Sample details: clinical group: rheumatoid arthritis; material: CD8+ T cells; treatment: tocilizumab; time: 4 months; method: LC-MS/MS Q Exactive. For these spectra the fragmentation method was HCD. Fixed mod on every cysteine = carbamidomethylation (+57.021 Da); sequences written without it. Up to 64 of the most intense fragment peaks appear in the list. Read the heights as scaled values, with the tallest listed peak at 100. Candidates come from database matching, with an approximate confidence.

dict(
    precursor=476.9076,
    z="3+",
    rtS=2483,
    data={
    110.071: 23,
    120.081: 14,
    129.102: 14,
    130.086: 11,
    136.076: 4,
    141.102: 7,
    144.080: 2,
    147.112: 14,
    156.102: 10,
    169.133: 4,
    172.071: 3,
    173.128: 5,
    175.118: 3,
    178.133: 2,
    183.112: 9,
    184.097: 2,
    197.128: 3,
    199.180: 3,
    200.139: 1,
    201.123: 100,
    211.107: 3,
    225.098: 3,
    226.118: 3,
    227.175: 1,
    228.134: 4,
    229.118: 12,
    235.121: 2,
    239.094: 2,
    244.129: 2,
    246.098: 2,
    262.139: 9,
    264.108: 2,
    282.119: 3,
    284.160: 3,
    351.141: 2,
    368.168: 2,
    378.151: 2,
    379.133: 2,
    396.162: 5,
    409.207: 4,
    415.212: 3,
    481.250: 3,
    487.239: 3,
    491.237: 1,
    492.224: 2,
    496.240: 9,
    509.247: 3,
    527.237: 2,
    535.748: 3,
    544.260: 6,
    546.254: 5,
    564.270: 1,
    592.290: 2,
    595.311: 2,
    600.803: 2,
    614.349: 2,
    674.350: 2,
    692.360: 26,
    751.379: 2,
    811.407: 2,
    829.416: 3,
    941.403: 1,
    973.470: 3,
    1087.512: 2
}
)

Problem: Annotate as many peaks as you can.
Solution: y1 (147.112); y2 (262.139); y3 (409.207); y4 (496.240); y5 (595.311); y6 (692.360); y7 (829.416); y7²⁺ (415.212); y9 (973.470); y9²⁺ (487.239); y10 (1087.512); y10²⁺ (544.260); y11²⁺ (600.803); b2 (229.118); y1-H2O (129.102); y1-NH3 (130.086); y2-H2O (244.129); y6-H2O (674.350); y7-H2O (811.407); y10-NH3²⁺ (535.748); y11-NH3²⁺ (592.290); b2-H2O (211.107); a2 (201.123); internal PV-CO (169.133); internal NG (172.071); internal PV (197.128); internal IL-CO (199.180); internal LN-CO (200.139); internal SH (225.098); internal IL (227.175); internal LN (228.134); internal GSH-H2O (264.108); internal GSH (282.119); internal PVS (284.160); internal NGSH (396.162); internal PVSFD (546.254); imm H (110.071); imm F (120.081)

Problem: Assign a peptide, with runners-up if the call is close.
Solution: DILNGSHPVSFDK
Certainty: secure

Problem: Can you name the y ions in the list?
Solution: y1, y2, y3, y4, y5, y6, y7, y9, y10 and y11.

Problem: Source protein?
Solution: Talin-1 (TLN1, Q9Y490), residues 222 to 234.

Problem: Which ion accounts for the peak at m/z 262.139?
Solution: The ion y2 gives the peak at m/z 262.139; it corresponds to the last 2 residues (DK), charge 1+.